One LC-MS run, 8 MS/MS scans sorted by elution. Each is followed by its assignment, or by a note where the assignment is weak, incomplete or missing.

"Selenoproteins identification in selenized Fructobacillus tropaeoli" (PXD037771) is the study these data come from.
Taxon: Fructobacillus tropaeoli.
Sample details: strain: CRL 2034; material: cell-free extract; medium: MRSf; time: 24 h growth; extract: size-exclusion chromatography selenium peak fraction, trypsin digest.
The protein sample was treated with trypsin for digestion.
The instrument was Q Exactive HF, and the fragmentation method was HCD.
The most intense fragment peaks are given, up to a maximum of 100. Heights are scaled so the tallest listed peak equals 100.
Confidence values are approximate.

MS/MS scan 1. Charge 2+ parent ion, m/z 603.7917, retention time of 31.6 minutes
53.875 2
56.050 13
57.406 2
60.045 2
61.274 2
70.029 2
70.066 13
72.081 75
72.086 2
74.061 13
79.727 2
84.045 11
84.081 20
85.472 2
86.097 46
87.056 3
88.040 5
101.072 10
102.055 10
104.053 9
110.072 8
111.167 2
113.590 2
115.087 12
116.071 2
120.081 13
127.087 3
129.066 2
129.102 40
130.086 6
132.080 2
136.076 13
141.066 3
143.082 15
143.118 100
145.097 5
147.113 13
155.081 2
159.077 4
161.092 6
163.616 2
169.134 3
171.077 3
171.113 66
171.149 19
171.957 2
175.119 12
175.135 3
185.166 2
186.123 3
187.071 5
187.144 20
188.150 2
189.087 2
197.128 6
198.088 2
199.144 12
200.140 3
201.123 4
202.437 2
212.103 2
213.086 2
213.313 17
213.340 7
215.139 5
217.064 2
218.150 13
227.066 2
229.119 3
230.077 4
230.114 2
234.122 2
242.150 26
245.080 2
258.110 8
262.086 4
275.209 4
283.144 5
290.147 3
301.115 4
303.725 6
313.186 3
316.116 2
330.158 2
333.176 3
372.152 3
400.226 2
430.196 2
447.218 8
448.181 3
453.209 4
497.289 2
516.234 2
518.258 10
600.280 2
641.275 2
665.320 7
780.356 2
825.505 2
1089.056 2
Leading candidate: AVAADNFANDAK
Assignment confidence: 99%
Modified residues: none | Backbone bonds with an ion: 9 of 11 | From protein: Phosphoglycerate kinase (pgk, A0A3F3H4C0) | Cleavage: one end was not made by the enzyme | Order not shown by the fragments: A1-V2, D5-N6
Peak identities:
- imm. V, 72.08
- imm. K-NH3, 84.08
- imm. N, 87.06
- imm. D, 88.04
- int(AA-CO), 115.09
- imm. F, 120.08
- y1-H2O+, 129.10
- y1-NH3+, 130.09
- int(AA), 143.08
- a2+, 143.12
- y1+, 147.11
- int(AD-CO), 159.08
- b2+, 171.11
- int(AD), 187.07
- y2-H2O+, 200.14
- y2-NH3+, 201.12
- y2+, 218.15
- int(DN), 230.08
- b3+, 242.15
- int(AAD), 258.11
- int(ADN), 301.12
- b4+, 313.19
- y3+, 333.18
- int(AADN), 372.15
- y4-NH3+, 430.20
- y4+, 447.22
- int(ADNF), 448.18
- y5+, 518.26
- y6+, 665.32

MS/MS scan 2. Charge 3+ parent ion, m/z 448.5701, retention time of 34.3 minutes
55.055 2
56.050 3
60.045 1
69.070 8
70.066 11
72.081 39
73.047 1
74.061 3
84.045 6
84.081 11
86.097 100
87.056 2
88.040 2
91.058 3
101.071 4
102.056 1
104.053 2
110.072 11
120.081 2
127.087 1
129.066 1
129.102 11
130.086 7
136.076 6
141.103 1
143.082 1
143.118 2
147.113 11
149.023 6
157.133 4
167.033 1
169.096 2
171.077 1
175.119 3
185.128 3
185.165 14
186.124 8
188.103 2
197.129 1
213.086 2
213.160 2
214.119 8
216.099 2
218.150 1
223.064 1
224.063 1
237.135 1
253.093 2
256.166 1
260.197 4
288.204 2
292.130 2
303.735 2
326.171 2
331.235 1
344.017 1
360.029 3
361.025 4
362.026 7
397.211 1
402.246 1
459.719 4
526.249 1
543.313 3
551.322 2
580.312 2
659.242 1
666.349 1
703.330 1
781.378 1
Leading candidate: IVNVHDDYQIK
Assignment confidence: 85%
Modified residues: none | Backbone bonds with an ion: 7 of 10 | From protein: Probable potassium transport system protein Kup (kup, A0A3F3H1F0) | Cleavage: one end was not made by the enzyme | Order not shown by the fragments: I1-V2, N3-V4, Y8-Q9
Peak identities:
- imm. V, 72.08
- y1++, 74.06
- imm. Q-NH3, 84.05
- imm. K-NH3, 84.08
- imm. L/I, 86.10
- imm. N, 87.06
- imm. D, 88.04
- imm. Q, 101.07
- imm. H, 110.07
- y1-H2O+, 129.10
- y1-NH3+, 130.09
- imm. Y, 136.08
- y1+, 147.11
- a2+, 185.17
- int(VN-CO), 186.12
- b2+, 213.16
- int(VN), 214.12
- int(VH), 237.14
- int(HD), 253.09
- y2+, 260.20
- int(YQ), 292.13
- y7++, 459.72
- y4+, 551.32
- y5+, 666.35
- y6+, 781.38

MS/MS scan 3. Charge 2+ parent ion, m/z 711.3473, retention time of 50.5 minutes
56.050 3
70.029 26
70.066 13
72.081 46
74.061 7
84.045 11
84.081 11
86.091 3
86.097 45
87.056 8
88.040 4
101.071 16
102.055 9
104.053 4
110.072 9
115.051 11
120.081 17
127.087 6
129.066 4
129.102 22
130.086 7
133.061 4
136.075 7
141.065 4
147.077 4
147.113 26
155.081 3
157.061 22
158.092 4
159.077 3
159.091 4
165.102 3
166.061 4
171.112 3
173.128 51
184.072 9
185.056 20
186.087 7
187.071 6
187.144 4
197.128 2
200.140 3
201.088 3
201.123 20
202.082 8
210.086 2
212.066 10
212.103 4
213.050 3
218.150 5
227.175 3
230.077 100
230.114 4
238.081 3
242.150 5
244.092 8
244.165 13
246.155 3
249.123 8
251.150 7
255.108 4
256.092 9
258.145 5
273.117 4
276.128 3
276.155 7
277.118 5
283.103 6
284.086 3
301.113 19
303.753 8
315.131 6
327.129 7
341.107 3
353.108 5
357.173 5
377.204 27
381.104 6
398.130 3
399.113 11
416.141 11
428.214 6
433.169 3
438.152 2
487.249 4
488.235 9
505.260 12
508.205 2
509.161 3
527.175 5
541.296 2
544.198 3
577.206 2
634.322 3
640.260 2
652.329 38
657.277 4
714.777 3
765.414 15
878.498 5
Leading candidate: NN(+0.98)ADQLIFQTEK
Assignment confidence: 90%
Other possibilities: N(+0.98)NADQLIFQTEK, 10%
The doubt is over which residue is modified.
Modified residues: deamidation on N2 | Backbone bonds with an ion: 10 of 11 | From protein: Chaperone protein DnaK (dnaK, A0ABN9YJH5) | Order not shown by the fragments: N1-N2
Peak identities for the first candidate:
- imm. T, 74.06
- imm. E-H2O, 84.05
- imm. K-NH3, 84.08
- imm. L/I, 86.10
- a1+, 87.06
- imm. D, 88.04
- imm. Q, 101.07
- imm. E, 102.06
- imm. F, 120.08
- y1-H2O+, 129.10
- y1-NH3+, 130.09
- y1+, 147.11
- int(N(+0.98)A-CO), 159.08
- int(N(+0.98)A), 187.07
- a2+, 202.08
- b2-H2O+, 212.07
- int(QT-H2O), 212.10
- b2-NH3+, 213.05
- int(LI), 227.18
- b2+, 230.08
- int(QT), 230.11
- int(QL), 242.15
- int(DQ), 244.09
- y2-H2O+, 258.15
- a3+, 273.12
- y2+, 276.16
- b3-H2O+, 283.10
- b3-NH3+, 284.09
- b3+, 301.11
- int(ADQ), 315.13
- y3+, 377.20
- b4-H2O+, 398.13
- b4-NH3+, 399.11
- b4+, 416.14
- int(ADQL), 428.21
- y4-H2O+, 487.25
- y4-NH3+, 488.24
- y4+, 505.26
- b5-NH3+, 527.18
- b5+, 544.20
- y5-H2O+, 634.32
- b6-NH3+, 640.26
- y5+, 652.33
- b6+, 657.28
- y6+, 765.41
- y7+, 878.50

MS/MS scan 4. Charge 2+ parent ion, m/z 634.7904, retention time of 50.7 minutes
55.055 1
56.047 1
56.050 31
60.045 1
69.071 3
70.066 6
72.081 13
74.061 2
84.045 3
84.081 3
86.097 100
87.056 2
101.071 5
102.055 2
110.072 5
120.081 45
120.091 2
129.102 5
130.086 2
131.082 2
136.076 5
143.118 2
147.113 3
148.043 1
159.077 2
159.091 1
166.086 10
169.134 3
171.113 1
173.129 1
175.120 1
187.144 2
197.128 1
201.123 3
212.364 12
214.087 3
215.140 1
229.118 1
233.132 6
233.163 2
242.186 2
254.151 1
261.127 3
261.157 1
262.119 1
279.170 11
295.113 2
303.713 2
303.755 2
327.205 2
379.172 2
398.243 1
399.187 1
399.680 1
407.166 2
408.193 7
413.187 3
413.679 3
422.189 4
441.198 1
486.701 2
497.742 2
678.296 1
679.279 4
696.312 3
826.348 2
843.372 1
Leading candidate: QGTHGTNFM(+15.99)IF
Assignment confidence: 55%
Peak identities:
- imm. T, 74.06
- imm. Q-NH3, 84.05
- imm. L/I, 86.10
- imm. N, 87.06
- a1+, 101.07
- imm. H, 110.07
- imm. F, 120.08
- int(GT-CO), 131.08
- int(GT), 159.08
- y1+, 166.09
- int(M(+15.99)I-CO), 233.13
- int(M(+15.99)I), 261.13
- y2-H2O+, 261.16
- int(NF), 262.12
- y2+, 279.17
- int(FM(+15.99)), 295.11
- b4-NH3+, 407.17
- y3-H2O+, 408.19
- b8-H2O++, 413.19
- b8-NH3++, 413.68
- b8++, 422.19
- b9-H2O++, 486.70
- b7-H2O+, 678.30
- b7-NH3+, 679.28
- b7+, 696.31
- b8-NH3+, 826.35
- b8+, 843.37

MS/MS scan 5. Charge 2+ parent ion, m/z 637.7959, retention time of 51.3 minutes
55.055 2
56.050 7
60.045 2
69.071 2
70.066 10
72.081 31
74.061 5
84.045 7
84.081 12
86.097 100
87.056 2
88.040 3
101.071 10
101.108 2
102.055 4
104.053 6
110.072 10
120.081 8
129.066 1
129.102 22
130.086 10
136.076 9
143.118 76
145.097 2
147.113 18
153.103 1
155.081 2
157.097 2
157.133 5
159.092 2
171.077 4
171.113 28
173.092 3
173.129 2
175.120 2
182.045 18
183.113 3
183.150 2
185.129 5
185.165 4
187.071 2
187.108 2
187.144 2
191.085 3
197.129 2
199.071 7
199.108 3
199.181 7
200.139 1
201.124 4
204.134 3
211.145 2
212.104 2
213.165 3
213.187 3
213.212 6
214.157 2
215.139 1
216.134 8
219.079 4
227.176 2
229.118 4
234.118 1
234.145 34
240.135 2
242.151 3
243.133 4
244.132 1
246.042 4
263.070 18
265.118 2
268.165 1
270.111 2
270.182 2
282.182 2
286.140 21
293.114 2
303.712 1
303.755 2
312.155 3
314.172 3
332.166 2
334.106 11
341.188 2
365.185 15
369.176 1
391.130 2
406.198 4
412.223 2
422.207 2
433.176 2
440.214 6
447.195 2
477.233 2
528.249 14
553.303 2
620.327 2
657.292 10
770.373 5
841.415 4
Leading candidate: GLDM(+15.99)ALEYMSK with an M+1 precursor
Assignment confidence: 99%
Modified residues: oxidation on M4 | Backbone bonds with an ion: 9 of 10 | From protein: Diadenylate cyclase (dacA, A0A3F3H005) | Order not shown by the fragments: G1-L2
Peak identities:
- imm. S, 60.05
- imm. E-H2O, 84.05
- imm. K-NH3, 84.08
- imm. L/I, 86.10
- imm. D, 88.04
- imm. K, 101.11
- imm. E, 102.06
- imm. M, 104.05
- y1-H2O+, 129.10
- y1-NH3+, 130.09
- imm. Y, 136.08
- a2+, 143.12
- y1+, 147.11
- b2-H2O+, 153.10
- int(AL-CO), 157.13
- b2+, 171.11
- int(AL), 185.13
- int(M(+15.99)A-CO), 191.09
- int(LD-CO), 201.12
- int(LE-CO), 215.14
- y2-H2O+, 216.13
- int(M(+15.99)A), 219.08
- int(LD), 229.12
- y2+, 234.15
- int(LE), 243.13
- int(DM(+15.99)), 263.07
- int(EY-CO), 265.12
- b3+, 286.14
- int(EY), 293.11
- int(ALE), 314.17
- int(M(+15.99)AL), 332.17
- int(DM(+15.99)A), 334.11
- y3+, 365.19
- b4-CH4SO+, 369.18
- int(LEY), 406.20
- b4+, 433.18
- b5-CH4SO+, 440.21
- int(LDM(+15.99)A), 447.20
- int(ALEY), 477.23
- y4+, 528.25
- y5+, 657.29
- y6+, 770.37
- y7+, 841.42

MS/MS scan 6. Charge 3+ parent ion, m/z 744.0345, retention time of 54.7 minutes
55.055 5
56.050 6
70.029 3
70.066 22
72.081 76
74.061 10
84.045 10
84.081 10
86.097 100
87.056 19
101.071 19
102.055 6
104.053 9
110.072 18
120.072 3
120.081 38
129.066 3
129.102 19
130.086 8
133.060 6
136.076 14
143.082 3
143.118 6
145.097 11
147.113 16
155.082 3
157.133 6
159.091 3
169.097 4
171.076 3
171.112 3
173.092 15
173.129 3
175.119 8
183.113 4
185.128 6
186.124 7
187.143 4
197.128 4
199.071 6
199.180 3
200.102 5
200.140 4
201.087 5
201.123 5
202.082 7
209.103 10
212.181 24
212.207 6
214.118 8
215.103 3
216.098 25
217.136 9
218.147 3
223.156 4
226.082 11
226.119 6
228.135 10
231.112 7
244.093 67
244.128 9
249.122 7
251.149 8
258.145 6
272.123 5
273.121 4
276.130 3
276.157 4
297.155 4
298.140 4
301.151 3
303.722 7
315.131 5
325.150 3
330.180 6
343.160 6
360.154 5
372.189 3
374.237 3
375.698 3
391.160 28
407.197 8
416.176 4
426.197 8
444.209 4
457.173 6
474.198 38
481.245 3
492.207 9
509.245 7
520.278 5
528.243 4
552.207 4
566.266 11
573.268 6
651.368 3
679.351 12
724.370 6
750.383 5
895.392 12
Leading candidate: HASNVGIASNVDQAAAGFLMEK
Assignment confidence: 75%
Peak identities:
- imm. V, 72.08
- y1++, 74.06
- imm. E-H2O, 84.05
- imm. K-NH3, 84.08
- imm. L/I, 86.10
- imm. N, 87.06
- imm. Q, 101.07
- imm. E, 102.06
- imm. M, 104.05
- imm. H, 110.07
- imm. F, 120.08
- y1-H2O+, 129.10
- y1-NH3+, 130.09
- y1+, 147.11
- int(AAG), 200.10
- b2+, 209.10
- int(AAA), 214.12
- y2-H2O+, 258.15
- int(ASN), 273.12
- y2+, 276.16
- int(SNV), 301.15
- int(DQA), 315.13
- int(VDQ), 343.16
- int(ASNV), 372.19
- b8++, 375.70
- y3+, 407.20
- int(SNVD), 416.18
- b5+, 509.25
- y4+, 520.28
- b6+, 566.27
- b7+, 679.35
- y6+, 724.37
- b8+, 750.38

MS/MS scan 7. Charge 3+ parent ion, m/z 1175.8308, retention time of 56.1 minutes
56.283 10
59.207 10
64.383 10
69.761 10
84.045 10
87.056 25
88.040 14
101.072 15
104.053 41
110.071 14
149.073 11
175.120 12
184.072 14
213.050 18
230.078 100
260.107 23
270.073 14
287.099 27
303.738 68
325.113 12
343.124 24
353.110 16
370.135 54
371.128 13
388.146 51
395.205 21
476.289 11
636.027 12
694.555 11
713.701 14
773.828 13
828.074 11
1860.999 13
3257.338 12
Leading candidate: NDGTMQYNQQDDQGHWYLFDANTGAMQYGR with an M+1 precursor
Assignment confidence: 55%
Peak identities:
- imm. Q-NH3, 84.05
- a1+, 87.06
- imm. D, 88.04
- imm. Q, 101.07
- imm. M, 104.05
- imm. H, 110.07
- y1+, 175.12
- b2-NH3+, 213.05
- b2+, 230.08
- int(MQ), 260.11
- b3-NH3+, 270.07
- b3+, 287.10
- b4-H2O+, 370.14
- b4+, 388.15
- y3+, 395.21

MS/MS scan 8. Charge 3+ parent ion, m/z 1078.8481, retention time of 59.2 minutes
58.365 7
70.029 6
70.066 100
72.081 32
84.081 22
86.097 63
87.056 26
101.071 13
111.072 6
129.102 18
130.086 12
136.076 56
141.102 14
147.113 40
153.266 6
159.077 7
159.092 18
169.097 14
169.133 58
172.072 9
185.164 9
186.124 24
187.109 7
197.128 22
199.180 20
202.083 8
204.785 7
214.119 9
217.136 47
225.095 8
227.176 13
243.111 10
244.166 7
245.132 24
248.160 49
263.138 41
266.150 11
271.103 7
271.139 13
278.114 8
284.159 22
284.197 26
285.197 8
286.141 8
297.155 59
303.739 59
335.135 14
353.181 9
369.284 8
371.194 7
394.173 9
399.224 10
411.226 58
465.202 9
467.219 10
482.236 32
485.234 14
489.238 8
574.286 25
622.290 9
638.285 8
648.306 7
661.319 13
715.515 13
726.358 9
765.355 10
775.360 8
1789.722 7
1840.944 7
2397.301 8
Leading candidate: IMPAQNAGTAAPVSSNYGNVIDWTNSYYTK with an M+1 precursor
Assignment confidence: 85%
Modified residues: none | Backbone bonds with an ion: 8 of 29 | From protein: Exopolysaccharide export protein/domain GumC/Wzc1 (GumC) (R53137_KAKDMLNK_00104, A0ABN9YNG7) | Order not shown by the fragments: I1-M2, P3-A7, G8-T24
Peak identities:
- imm. P, 70.07
- imm. V, 72.08
- imm. K-NH3, 84.08
- imm. L/I, 86.10
- imm. N, 87.06
- imm. Q, 101.07
- y1-H2O+, 129.10
- y1-NH3+, 130.09
- imm. Y, 136.08
- int(PA-CO), 141.10
- y1+, 147.11
- int(GT), 159.08
- imm. W, 159.09
- int(PA), 169.10
- int(PV-CO), 169.13
- int(GN), 172.07
- int(NV-CO), 186.12
- int(VS), 187.11
- int(PV), 197.13
- int(SN), 202.08
- int(NV), 214.12
- a2+, 217.14
- int(QN), 243.11
- b2+, 245.13
- y2+, 248.16
- int(PVS-H2O), 266.15
- int(GNV), 271.14
- int(NY), 278.11
- int(PVS), 284.16
- int(PAQ), 297.16
- int(NYG), 335.14
- int(PVSS), 371.19
- y3+, 411.23
- int(PAQNA), 482.24
- int(PVSSN), 485.23
- y4+, 574.29
- y5+, 661.32
- b7+, 726.36
- y6+, 775.36